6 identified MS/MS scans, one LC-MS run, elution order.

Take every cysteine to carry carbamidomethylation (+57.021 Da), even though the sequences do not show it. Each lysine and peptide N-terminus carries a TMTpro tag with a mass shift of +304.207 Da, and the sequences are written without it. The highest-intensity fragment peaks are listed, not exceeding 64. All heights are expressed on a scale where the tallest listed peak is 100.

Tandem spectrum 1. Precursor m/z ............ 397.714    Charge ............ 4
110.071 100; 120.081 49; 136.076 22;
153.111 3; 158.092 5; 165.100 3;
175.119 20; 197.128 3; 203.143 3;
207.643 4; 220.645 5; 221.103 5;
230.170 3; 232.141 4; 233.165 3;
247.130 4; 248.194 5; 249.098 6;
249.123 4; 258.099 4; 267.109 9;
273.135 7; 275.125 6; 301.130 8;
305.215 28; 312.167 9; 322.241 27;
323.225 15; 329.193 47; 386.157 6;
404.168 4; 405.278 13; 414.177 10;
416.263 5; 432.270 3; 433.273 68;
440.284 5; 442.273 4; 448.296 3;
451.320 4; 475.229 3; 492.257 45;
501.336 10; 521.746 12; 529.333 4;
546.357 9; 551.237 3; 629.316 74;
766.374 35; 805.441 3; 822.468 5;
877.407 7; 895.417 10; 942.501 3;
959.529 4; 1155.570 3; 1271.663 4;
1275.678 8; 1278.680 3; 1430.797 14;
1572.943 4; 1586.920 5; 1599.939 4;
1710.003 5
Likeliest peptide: QIFEHHYPGR, 99%
Elemental formula: C67[13C]7H107N19[15N]2O18; Bonds covered: 9 of 9
Assignments:
* 110.071 = imm(H)
* 120.081 = imm(F)
* 136.076 = imm(Y)
* 158.092 = y1-NH3
* 165.100 = y3++
* 175.119 = y1
* 232.141 = y2
* 247.130 = int. HH-CO
* 249.098 = int. EH-H2O
* 267.109 = int. EH
* 273.135 = int. HY-CO
* 275.125 = int. HH
* 301.130 = int. HY
* 305.215 = tag ion
* 312.167 = y3-NH3
* 329.193 = y3
* 386.157 = int. EHH-H2O
* 404.168 = int. EHH
* 405.278 = a1
* 414.177 = int. FEH
* 433.273 = b1
* 475.229 = y4-NH3
* 492.257 = y4
* 521.746 = y8++
* 529.333 = b2-NH3
* 546.357 = b2
* 551.237 = int. FEHH
* 629.316 = y5
* 766.374 = y6
* 805.441 = b4-NH3
* 822.468 = b4
* 877.407 = y7-H2O
* 895.417 = y7
* 942.501 = b5-NH3
* 959.529 = b5
* 1155.570 = y9

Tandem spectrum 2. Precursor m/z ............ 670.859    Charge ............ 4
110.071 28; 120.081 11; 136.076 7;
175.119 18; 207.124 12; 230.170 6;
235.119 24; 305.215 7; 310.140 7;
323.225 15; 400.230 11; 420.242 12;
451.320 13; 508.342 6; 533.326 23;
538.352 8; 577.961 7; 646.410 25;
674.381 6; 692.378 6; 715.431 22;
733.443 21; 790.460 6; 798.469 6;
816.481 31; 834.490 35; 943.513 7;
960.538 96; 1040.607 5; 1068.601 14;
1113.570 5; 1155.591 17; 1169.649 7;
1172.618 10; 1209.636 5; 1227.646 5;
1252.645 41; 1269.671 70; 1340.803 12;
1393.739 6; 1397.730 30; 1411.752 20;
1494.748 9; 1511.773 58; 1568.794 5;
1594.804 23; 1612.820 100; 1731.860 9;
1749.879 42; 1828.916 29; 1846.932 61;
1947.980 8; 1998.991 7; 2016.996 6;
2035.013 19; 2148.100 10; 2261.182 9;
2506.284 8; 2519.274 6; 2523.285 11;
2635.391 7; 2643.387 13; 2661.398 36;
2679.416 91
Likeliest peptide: DLLSTPHTNGAPPDSGFLRPQR, 99%
Elemental formula: C111[13C]7H187N33[15N]2O36; Bonds covered: 15 of 21
Assignments:
* 110.071 = imm(H)
* 120.081 = imm(F)
* 175.119 = y1
* 207.124 = int. PH-CO
* 235.119 = int. PH
* 305.215 = tag ion
* 310.140 = int. PPD
* 400.230 = y3
* 420.242 = b1
* 533.326 = b2
* 646.410 = b3
* 715.431 = b4-H2O
* 733.443 = b4
* 816.481 = y6
* 834.490 = b5
* 943.513 = y8-NH3
* 960.538 = y8
* 1040.607 = a7
* 1068.601 = b7
* 1155.591 = y10-NH3
* 1169.649 = b8
* 1172.618 = y10
* 1252.645 = y11-NH3
* 1269.671 = y11
* 1393.739 = b11-H2O
* 1397.730 = y13
* 1411.752 = b11
* 1494.748 = y14-NH3
* 1511.773 = y14
* 1594.804 = y15-H2O
* 1612.820 = y15
* 1731.860 = y16-H2O
* 1749.879 = y16
* 1828.916 = y17-H2O
* 1846.932 = y17
* 1947.980 = y18
* 2016.996 = y19-H2O
* 2035.013 = y19
* 2148.100 = y20
* 2261.182 = y21
* 2506.284 = b21

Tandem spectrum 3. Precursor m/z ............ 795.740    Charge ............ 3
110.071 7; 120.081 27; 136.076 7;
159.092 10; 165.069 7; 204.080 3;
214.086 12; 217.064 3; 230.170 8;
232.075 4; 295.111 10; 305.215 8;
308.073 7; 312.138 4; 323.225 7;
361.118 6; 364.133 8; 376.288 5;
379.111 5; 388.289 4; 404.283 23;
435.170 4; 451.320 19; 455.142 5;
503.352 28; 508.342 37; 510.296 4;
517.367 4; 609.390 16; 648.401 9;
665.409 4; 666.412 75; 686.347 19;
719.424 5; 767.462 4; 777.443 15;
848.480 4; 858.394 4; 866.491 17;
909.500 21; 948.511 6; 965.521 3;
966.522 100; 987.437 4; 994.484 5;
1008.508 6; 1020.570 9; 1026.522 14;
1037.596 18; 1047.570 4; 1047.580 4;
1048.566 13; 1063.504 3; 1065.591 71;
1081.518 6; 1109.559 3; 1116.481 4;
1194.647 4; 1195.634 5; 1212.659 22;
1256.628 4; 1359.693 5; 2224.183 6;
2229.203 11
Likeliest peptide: VVYENGVFM[Oxidation]CAEGTGK, 99%
Elemental formula: C92[13C]14H167N21[15N]4O32S2; Bonds covered: 12 of 15
Assignments:
* 120.081 = imm(F)
* 136.076 = imm(Y)
* 204.080 = int. CA-CO
* 232.075 = int. CA
* 295.111 = int. FM[Oxidation]
* 305.215 = tag ion
* 308.073 = int. M[Oxidation]C
* 361.118 = int. CAE
* 376.288 = a1
* 379.111 = int. M[Oxidation]CA
* 404.283 = b1
* 451.320 = y1
* 455.142 = int. FM[Oxidation]C
* 503.352 = b2
* 508.342 = y2
* 609.390 = y3
* 648.401 = b3-H2O
* 666.412 = b3
* 777.443 = b4-H2O
* 848.480 = y6-H2O
* 866.491 = y6
* 909.500 = b5
* 948.511 = b6-H2O
* 966.522 = b6
* 1008.508 = y7-H2O
* 1026.522 = y7
* 1037.596 = a7
* 1047.580 = b7-H2O
* 1048.566 = b7-NH3
* 1065.591 = b7
* 1109.559 = y8-CH4SO
* 1194.647 = b8-H2O
* 1195.634 = b8-NH3
* 1212.659 = b8
* 1256.628 = y9-CH4SO
* 1359.693 = b9

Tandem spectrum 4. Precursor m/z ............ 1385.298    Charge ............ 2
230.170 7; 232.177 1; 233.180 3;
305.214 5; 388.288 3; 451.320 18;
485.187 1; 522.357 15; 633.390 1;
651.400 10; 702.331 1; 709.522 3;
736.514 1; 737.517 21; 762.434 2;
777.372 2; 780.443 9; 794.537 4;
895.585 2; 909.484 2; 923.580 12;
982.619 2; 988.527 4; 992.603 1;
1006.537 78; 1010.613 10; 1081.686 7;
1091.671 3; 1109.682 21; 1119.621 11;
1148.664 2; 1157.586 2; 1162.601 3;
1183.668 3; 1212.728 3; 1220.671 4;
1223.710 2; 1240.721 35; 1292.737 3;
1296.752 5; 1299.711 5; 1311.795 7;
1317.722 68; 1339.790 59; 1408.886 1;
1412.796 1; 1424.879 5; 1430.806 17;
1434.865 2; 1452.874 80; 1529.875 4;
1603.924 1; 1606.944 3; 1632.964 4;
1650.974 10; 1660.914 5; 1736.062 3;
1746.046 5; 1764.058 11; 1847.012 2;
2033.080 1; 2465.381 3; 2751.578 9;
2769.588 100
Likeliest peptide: KGESVMVLPTLPEEEAK, 99%
Elemental formula: C105[13C]21H212N22[15N]6O37S; Bonds covered: 16 of 16
Assignments:
* 305.214 = tag ion
* 451.320 = y1
* 485.187 = int. PEEE
* 522.357 = y2
* 633.390 = y3-H2O
* 651.400 = y3
* 709.522 = a1
* 737.517 = b1
* 762.434 = y4-H2O
* 780.443 = y4
* 794.537 = b2
* 895.585 = a3
* 909.484 = y5
* 923.580 = b3
* 982.619 = a4
* 988.527 = y15++
* 992.603 = b4-H2O
* 1006.537 = y6
* 1010.613 = b4
* 1081.686 = a5
* 1091.671 = b5-H2O
* 1109.682 = b5
* 1119.621 = y7
* 1212.728 = a6
* 1220.671 = y8
* 1240.721 = b6
* 1299.711 = y9-H2O
* 1311.795 = a7
* 1317.722 = y9
* 1339.790 = b7
* 1412.796 = y10-H2O
* 1424.879 = a8
* 1430.806 = y10
* 1434.865 = b8-H2O
* 1452.874 = b8
* 1529.875 = y11
* 1632.964 = b10-H2O
* 1650.974 = b10
* 1660.914 = y12
* 1736.062 = a11
* 1746.046 = b11-H2O
* 1764.058 = b11
* 1847.012 = y14
* 2033.080 = y16
* 2769.588 = prec

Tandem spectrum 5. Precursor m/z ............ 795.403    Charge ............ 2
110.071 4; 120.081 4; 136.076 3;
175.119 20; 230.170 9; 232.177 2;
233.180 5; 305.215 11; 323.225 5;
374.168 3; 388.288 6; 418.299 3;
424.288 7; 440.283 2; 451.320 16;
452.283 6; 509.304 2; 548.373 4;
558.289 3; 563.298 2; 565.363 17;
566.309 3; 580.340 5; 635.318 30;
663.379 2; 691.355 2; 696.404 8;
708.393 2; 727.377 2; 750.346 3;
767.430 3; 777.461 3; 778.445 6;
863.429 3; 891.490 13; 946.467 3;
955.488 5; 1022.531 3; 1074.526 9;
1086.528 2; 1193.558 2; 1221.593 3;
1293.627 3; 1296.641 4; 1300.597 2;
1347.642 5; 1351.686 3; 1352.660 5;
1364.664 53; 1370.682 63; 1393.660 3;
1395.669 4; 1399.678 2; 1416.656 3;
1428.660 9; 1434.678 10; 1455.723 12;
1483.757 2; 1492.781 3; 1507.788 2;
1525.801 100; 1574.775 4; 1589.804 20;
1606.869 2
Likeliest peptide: FGAM[Oxidation]LDMLTDR, 99%
Elemental formula: C62[13C]7H113N15[15N]2O21S2; Bonds covered: 8 of 10
Assignments:
* 120.081 = imm(F)
* 175.119 = y1
* 305.215 = tag ion
* 374.168 = y3-NH3
* 424.288 = a1
* 452.283 = b1
* 509.304 = b2
* 580.340 = b3
* 635.318 = y5
* 663.379 = b4-CH4SO
* 727.377 = b4
* 750.346 = y6
* 863.429 = y7
* 891.490 = b6-CH4SO
* 946.467 = y8-CH4SO
* 955.488 = b6
* 1022.531 = b7-CH4SO
* 1074.526 = y10-CH4SO
* 1086.528 = b7
* 1351.686 = b10-CH4SO
* 1589.804 = prec

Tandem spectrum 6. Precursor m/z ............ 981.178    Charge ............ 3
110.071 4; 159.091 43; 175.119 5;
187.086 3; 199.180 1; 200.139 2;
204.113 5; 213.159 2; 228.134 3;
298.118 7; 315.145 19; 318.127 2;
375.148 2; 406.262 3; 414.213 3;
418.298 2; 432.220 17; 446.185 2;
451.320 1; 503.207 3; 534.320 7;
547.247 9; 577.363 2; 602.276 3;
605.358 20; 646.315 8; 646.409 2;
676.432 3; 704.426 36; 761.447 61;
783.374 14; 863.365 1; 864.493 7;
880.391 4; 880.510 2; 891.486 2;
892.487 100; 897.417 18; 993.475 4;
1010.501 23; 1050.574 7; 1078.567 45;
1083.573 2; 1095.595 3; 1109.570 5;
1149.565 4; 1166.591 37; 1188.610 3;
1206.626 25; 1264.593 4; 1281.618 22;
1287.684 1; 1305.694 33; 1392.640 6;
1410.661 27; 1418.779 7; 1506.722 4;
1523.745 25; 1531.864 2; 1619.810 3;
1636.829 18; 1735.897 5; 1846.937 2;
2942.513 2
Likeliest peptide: TQAVGMWQVLLEDGVLNHVDQER, 99%
Elemental formula: C122[13C]7H206N34[15N]2O40S; Bonds covered: 21 of 22
Assignments:
* 110.071 = imm(H)
* 159.091 = imm(W)
* 175.119 = y1
* 200.139 = int. QV-CO
* 213.159 = int. VL
* 228.134 = int. QV
* 315.145 = y5-NH3++
* 318.127 = int. MW
* 375.148 = int. GMW
* 406.262 = b1
* 414.213 = y3-H2O
* 432.220 = y3
* 446.185 = int. MWQ
* 503.207 = int. GMWQ
* 534.320 = b2
* 547.247 = y4
* 577.363 = a3
* 605.358 = b3
* 646.315 = y5
* 676.432 = a4
* 704.426 = b4
* 761.447 = b5
* 783.374 = y6
* 864.493 = a6
* 880.391 = y7-NH3
* 892.487 = b6
* 897.417 = y7
* 993.475 = y8-NH3
* 1010.501 = y8
* 1050.574 = a7
* 1078.567 = b7
* 1109.570 = y9
* 1149.565 = y10-NH3
* 1166.591 = y10
* 1188.610 = b8-H2O
* 1206.626 = b8
* 1264.593 = y11-NH3
* 1281.618 = y11
* 1287.684 = b9-H2O
* 1305.694 = b9
* 1392.640 = y12-H2O
* 1410.661 = y12
* 1418.779 = b10
* 1506.722 = y13-NH3
* 1523.745 = y13
* 1531.864 = b11
* 1619.810 = y14-NH3
* 1636.829 = y14
* 1735.897 = y15
* 1846.937 = y16-NH3

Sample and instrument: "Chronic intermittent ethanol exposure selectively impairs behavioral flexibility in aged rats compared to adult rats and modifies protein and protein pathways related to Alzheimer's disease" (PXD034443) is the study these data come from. The sample material stems from Rattus norvegicus. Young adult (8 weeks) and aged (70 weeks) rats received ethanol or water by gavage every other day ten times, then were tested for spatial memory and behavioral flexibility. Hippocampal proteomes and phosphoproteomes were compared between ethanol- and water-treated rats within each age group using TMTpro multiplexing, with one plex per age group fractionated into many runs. Recorded for this sample: material: hippocampus; time: young adult (8 weeks old at start); tmt mix: ethanol gavage and water gavage rats; fraction: 4. Protease: trypsin. Run on Q Exactive HF.